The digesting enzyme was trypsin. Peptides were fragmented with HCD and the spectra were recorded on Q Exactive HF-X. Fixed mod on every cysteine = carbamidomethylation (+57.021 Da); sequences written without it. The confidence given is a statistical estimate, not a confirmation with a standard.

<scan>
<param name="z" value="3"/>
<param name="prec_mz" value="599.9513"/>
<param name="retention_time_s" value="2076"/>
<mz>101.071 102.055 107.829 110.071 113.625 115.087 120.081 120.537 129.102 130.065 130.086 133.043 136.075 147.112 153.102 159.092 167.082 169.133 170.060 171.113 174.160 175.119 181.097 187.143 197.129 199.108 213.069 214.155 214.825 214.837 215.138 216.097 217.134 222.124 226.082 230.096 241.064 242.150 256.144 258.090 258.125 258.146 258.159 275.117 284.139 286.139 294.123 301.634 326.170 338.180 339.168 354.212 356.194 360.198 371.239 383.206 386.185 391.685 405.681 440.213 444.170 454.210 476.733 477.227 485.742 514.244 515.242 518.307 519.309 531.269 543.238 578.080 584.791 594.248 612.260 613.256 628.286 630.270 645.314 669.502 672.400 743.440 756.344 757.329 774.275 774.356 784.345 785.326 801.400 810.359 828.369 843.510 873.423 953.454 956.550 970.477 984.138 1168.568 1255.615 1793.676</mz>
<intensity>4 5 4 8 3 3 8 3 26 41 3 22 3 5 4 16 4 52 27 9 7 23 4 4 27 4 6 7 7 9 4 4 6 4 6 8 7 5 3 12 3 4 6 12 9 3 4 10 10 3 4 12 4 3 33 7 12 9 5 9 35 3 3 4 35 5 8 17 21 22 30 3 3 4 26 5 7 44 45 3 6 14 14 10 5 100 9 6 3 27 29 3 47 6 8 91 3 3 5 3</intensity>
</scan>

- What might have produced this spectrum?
  - CPWVSPTPVENCPVR (confident, 99%)

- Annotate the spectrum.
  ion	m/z
y6	774.36
y8	970.48
int. PV-CO	169.13
y7	873.42
y5	645.31
b5	630.27
b3	444.17
y8(2+)	485.74
y3	371.24
b4	543.24
b7	828.37
int. PV	197.13
b7-H2O	810.36
b5-H2O	612.26
y1	175.12
a1	133.04
y4	531.27
immonium W	159.09
y6-H2O	756.34
b2	258.09
y3-NH3	354.21
int. PVE	326.17
y6-NH3	757.33
int. PVEN	440.21
int. PT-CO	171.11
int. PW	284.14
a2	230.10
a4	515.24
y5-NH3	628.29
int. PWV	383.21
y8-NH3	953.45
y4-NH3	514.24
immonium E	102.06
y11	1255.62
y8-NH3(2+)	477.23
int. PT	199.11
int. PT-H2O	181.10
y10(2+)	584.79
y10	1168.57
int. SPT	286.14
y8-H2O(2+)	476.73
int. PW-CO	256.14

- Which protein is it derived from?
  Cystatin fetuin-A-type domain-containing protein (XELAEV_18029649mg, A0A974CTW0), residues 105 to 119 (other genes whose proteins hold it: 1).

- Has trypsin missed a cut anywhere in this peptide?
  None present.